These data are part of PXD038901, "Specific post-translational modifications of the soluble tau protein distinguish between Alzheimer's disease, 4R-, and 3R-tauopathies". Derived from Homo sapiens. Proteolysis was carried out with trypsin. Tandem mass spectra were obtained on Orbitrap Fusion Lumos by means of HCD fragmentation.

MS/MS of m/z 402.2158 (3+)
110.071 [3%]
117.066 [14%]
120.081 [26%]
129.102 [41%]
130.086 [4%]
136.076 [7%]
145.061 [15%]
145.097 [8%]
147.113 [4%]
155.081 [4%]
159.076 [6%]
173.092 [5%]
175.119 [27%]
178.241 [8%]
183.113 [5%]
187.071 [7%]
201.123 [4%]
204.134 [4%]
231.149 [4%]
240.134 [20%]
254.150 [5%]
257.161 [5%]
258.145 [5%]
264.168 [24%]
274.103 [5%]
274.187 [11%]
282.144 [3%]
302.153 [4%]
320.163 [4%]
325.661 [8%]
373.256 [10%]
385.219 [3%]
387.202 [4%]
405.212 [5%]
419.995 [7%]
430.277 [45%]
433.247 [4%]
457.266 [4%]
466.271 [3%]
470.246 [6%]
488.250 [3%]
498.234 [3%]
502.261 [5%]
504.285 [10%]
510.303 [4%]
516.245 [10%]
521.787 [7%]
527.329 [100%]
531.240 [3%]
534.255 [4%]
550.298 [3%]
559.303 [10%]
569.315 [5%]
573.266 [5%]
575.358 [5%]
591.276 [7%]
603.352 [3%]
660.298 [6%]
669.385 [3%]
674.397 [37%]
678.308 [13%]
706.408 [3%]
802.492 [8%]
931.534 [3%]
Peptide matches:
* SGEEKFPGVVR (confidence 99%)
Modifications: none | Formula: C53H85N15O17 | Theoretical neutral mass: 1203.6248 Da | Cleavages seen: 10 of 10 | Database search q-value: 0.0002 | Protein's organism: Homo sapiens
Fragment ions: 527.329 = y(5); 430.277 = y(4); 674.397 = y(6); 175.119 = y(1); 120.081 = imm(F); 264.168 = y(5)^2+; 240.134 = internal-EK-18; 145.061 = b(2); 117.066 = a(2); 678.308 = b(6); 274.187 = y(2); 373.256 = y(3); 559.303 = y(10)^2+; 802.492 = y(7); 187.071 = internal-GE; 521.787 = y(9)-18^2+; 159.076 = internal-GE-28; 660.298 = b(6)-18; 274.103 = b(3); 405.212 = internal-EKF; 254.150 = internal-PGV; 502.261 = internal-EKFP; 258.145 = internal-EK; 257.161 = y(2)-17; 155.081 = internal-PG; 457.266 = y(8)-18^2+; 510.303 = y(5)-17; 387.202 = internal-EKF-18; 534.255 = internal-EEKF; 550.298 = y(10)-18^2+; 531.240 = b(5); 931.534 = y(8); 466.271 = y(8)^2+